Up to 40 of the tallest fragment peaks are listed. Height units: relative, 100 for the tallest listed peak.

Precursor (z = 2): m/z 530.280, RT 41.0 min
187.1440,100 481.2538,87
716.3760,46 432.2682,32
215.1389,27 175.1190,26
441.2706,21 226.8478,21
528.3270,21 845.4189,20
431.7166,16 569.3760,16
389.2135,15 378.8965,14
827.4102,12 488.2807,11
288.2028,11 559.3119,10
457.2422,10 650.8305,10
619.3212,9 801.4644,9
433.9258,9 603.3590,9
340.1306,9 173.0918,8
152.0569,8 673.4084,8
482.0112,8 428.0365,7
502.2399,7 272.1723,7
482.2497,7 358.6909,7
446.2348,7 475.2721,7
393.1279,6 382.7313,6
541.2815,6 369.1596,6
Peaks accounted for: 389.2135 is y4 | 488.2807 is y5 | 619.3212 is y6 | 716.3760 is y7 | 358.6909 is y7++ | 845.4189 is y8 | 215.1389 is b2 | 827.4102 is y8-H2O | 187.1440 is a2
Interpretation: TIEPMVNAGK
Certainty: 99%
Organism: Escherichia coli

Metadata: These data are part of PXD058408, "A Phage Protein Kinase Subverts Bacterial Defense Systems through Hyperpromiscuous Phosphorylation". Origin (species): Escherichia coli. Experimental condition: material: cells. Protease used: trypsin. Peptide fragmentation: HCD.